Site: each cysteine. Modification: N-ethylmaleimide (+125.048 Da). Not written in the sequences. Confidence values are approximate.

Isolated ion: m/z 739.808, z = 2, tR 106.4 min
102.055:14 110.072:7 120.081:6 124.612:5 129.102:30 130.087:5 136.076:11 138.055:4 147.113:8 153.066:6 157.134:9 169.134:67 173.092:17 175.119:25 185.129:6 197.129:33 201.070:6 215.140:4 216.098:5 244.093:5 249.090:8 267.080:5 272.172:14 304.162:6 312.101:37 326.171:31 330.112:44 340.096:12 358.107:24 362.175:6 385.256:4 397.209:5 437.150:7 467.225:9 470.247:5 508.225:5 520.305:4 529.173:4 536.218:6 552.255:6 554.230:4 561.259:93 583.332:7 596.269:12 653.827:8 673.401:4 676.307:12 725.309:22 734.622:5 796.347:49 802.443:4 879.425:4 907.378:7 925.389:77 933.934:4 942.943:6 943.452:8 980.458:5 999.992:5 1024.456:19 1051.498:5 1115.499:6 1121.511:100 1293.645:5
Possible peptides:
#1 ECPVEAEEYER - secure
Molecular formula: C62H91N15O25S
Backbone bonds with an ion: 9 of 10
Neutral mass: 1477.601 Da
Order not fixed by the main ion series: E1-C2
Fragment ions: a1 (102.055) | Imm-Y (136.076) | int. PV-28 (169.134) | y1 (175.119) | int. PV (197.129) | y2 (304.162) | int. PVE (326.171) | a2 (330.112) | b2-18 (340.096) | b2 (358.107) | int. PVEA (397.209) | b3-18 (437.150) | y3 (467.225) | b4-18 (536.218) | y9-18^2+ (552.255) | b4 (554.230) | y9^2+ (561.259) | y4 (596.269) | y5 (725.309) | y6 (796.347) | y7-18 (907.378) | y7 (925.389) | y8 (1024.456) | y9 (1121.511)

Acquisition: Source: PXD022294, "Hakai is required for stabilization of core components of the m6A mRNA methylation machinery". Sample source (organism): Drosophila melanogaster. Proteins were cut into peptides with trypsin. The fragmentation method was HCD, and the measurements were made on Q Exactive Plus.